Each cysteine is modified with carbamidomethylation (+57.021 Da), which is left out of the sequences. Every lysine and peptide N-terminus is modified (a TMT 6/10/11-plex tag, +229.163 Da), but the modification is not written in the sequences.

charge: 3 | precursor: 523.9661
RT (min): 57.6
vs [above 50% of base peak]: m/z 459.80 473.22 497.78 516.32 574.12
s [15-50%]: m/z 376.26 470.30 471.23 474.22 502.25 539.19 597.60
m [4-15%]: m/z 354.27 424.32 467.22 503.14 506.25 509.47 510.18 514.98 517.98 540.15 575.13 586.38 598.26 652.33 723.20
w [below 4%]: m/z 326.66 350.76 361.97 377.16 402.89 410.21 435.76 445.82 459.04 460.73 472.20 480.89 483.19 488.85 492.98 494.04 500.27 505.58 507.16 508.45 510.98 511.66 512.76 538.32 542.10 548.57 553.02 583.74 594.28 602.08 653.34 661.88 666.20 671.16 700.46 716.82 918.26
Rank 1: HEGFFALYK, near certain
Molecular formula: C71[13C]8H114N14[15N]2O17
Calculated monoisotopic mass: 1568.8757 Da
Precursor error: +0.5 ppm
Share of listed intensity explained: 38%
Bonds covered: 6 of 8
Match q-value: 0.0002
Species: Mus musculus
Observed mass: 1568.876 Da
Interpreted peaks:
- y(1), 376.26
- y(1) M+1, 377.16
- b(5)^2, 424.32
- y(5)^2, 435.76
- b(6)^2, 459.80
- y(6)^2, 509.47
- b(7)^2, 516.32
- precursor-H2O^3, 517.98
- y(2), 539.19
- y(2) M+1, 540.15
- b(8)^2, 597.60
- y(3), 652.33
- y(3) M+1, 653.34
- b(4), 700.46
- b(6), 918.26

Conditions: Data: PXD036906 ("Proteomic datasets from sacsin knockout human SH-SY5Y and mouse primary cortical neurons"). Organism of origin: Mus musculus. The proteins were cleaved with trypsin. Fragment ions were generated by CID. The fragment scans are low resolution (about ±0.5 m/z).